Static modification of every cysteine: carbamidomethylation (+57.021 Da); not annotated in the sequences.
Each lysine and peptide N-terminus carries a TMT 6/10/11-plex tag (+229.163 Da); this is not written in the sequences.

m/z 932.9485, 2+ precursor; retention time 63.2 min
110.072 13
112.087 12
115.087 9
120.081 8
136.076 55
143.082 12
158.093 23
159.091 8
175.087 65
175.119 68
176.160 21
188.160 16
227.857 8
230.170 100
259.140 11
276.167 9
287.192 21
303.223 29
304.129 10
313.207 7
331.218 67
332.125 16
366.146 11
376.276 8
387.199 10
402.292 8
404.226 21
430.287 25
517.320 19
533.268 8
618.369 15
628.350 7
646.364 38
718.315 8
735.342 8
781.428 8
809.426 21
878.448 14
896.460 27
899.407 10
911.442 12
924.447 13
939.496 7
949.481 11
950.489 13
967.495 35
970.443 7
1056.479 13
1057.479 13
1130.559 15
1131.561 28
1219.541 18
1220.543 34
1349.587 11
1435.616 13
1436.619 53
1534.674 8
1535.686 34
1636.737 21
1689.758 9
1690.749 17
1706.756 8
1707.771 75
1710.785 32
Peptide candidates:
1. TVSEYSAYW[+15.9949]EQTR | fairly confident
Modifications: oxidation on W9 | Chemical formula: C80[13C]4H122N19[15N]O28 | Calculated mass: 1863.8842 Da | Explained intensity: 60% | Precursor neutral mass: 1863.882 Da
Peak assignments: {"112.087": "Imm-R-NH3", "136.076": "Imm-Y", "158.093": "y(1)-NH3", "159.091": "Imm-W", "175.119": "y(1)", "230.170": "whole tag", "259.140": "y(2)-NH3", "276.167": "y(2)", "303.223": "a(1)", "304.129": "int(W[+15.9949]E-CO)", "331.218": "b(1)", "332.125": "int(W[+15.9949]E)", "366.146": "int(YW[+15.9949])", "387.199": "y(3)-NH3", "402.292": "a(2)", "404.226": "y(3)", "430.287": "b(2)", "517.320": "b(3)", "533.268": "y(4)", "618.369": "a(4)", "628.350": "b(4)-H2O", "646.364": "b(4)", "718.315": "y(11)++", "735.342": "y(5)", "781.428": "a(5)", "809.426": "b(5)", "878.448": "b(6)-H2O", "896.460": "b(6)", "924.447": "precursor-NH3++", "939.496": "a(7)", "949.481": "b(7)-H2O", "950.489": "b(7)-H2O M+1", "967.495": "b(7)", "1056.479": "y(8)", "1057.479": "y(8) M+1", "1130.559": "b(8)", "1219.541": "y(9)", "1435.616": "y(11)", "1534.674": "y(12)"}

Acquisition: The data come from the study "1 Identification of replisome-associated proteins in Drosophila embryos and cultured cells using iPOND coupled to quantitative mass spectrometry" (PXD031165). The sample derives from Drosophila melanogaster. Conditions of this sample: extract: iPOND streptavidin pull-down of EdU-labelled nascent chromatin; multiplexed conditions: EdU pulse and thymidine chase replicates. Proteolysis: trypsin. Method used for fragmentation: HCD.